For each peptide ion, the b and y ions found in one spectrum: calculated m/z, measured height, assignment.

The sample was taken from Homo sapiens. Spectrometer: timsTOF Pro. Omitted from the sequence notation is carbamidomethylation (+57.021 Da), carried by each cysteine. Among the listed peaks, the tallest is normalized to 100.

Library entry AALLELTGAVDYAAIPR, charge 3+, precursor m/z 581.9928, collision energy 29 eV
'272.172','12' [y2]
'369.250','84' [b4]
'456.293','64' [y4]
'498.292','60' [b5]
'527.330','61' [y5]
'611.376','82' [b6]
'690.393','51' [y6]
'769.445','88' [b8]
'805.420','67' [y7]
'840.483','100' [b9]
'904.489','51' [y8]

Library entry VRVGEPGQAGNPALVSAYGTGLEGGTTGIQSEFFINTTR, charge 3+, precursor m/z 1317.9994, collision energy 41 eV
'491.257','43' [y4]
'541.309','94' [b5]
'604.341','58' [y5]
'673.862','89' [b14++]
'723.397','93' [b15++]
'823.442','24' [b8]
'1014.505','9' [y19++]
'1065.544','52' [b11]
'1141.082','100' [b24++]
'1346.718','34' [b14]

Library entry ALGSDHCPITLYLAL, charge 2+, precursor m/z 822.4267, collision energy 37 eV
'203.139','55' [y2]
'316.223','62' [y3]
'329.182','55' [b4]
'444.209','16' [b5]
'479.286','47' [y4]
'581.268','31' [b6]
'592.370','38' [y5]
'693.418','55' [y6]
'741.298','71' [b7]
'806.502','18' [y7]
'838.351','19' [b8]
'903.555','19' [y8]
'951.435','66' [b9]
'1052.483','100' [b10]
'1063.586','30' [y9]
'1165.567','86' [b11]
'1328.630','59' [b12]
'1441.714','15' [b13]
'1512.752','8' [b14]

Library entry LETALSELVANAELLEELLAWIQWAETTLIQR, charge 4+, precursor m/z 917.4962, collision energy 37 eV
'303.178','51' [y2]
'344.182','45' [b3]
'415.219','68' [b4]
'416.262','40' [y3]
'528.303','38' [b5]
'529.346','39' [y4]
'559.304','43' [y9++]
'615.335','100' [b6]
'623.333','50' [y10++]
'630.393','61' [y5]
'731.441','38' [y6]
'744.377','42' [b7]
'772.915','53' [y12++]
'857.461','20' [b8]
'860.484','18' [y7]
'931.521','63' [y8]
'956.530','69' [b9]
'1050.560','62' [y17++]
'1107.102','49' [y18++]
'1117.600','29' [y9]
'1212.647','24' [b12]
'1245.659','11' [y10]
'1341.690','30' [b13]
'1454.774','35' [b14]
'1544.822','43' [y12]
'1567.858','26' [b15]

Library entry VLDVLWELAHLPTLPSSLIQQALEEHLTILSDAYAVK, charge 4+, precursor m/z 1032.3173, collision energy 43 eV
'213.160','38' [b2]
'317.218','39' [y3]
'328.187','89' [b3]
'427.255','44' [b4]
'480.282','25' [y4]
'540.339','4' [b5]
'551.319','38' [y5]
'588.824','50' [b10++]
'645.366','36' [b11++]
'666.346','28' [y6]
'726.419','34' [b6]
'730.393','35' [y13++]
'744.417','34' [b13++]
'753.378','42' [y7]
'794.914','26' [y14++]
'800.958','37' [b14++]
'849.485','19' [b15++]
'851.457','26' [y15++]
'855.461','32' [b7]
'866.462','16' [y8]
'886.975','50' [y16++]
'893.001','74' [b16++]
'951.004','54' [y17++]
'968.545','33' [b8]
'979.546','21' [y9]
'1015.034','24' [y18++]
'1039.582','39' [b9]
'1071.576','8' [y19++]
'1080.594','27' [y10]
'1128.118','40' [y20++]
'1171.634','64' [y21++]
'1176.641','16' [b10]
'1177.660','63' [b21++]
'1215.150','19' [y22++]
'1263.676','29' [y23++]
'1289.725','100' [b11]
'1386.778','15' [b12]
'1419.268','43' [y26++]

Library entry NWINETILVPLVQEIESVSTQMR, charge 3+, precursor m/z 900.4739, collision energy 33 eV
'414.214','59' [b3]
'535.266','100' [y4]
'590.287','93' [y10++]
'622.298','93' [y5]
'654.317','48' [y11++]
'657.299','47' [b5]
'721.366','52' [y6]
'808.398','36' [y7]
'808.919','58' [y14++]
'871.431','56' [b7]
'937.441','19' [y8]
'984.515','43' [b8]
'1050.525','97' [y9]
'1083.583','22' [b9]
'1179.567','50' [y10]

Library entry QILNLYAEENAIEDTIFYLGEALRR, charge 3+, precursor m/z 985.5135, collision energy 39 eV
'355.234','71' [b3]
'582.361','57' [b5]
'669.880','100' [y11++]
'816.461','66' [b7]
'848.457','92' [y14++]
'1005.518','88' [y17++]
'1070.039','57' [y18++]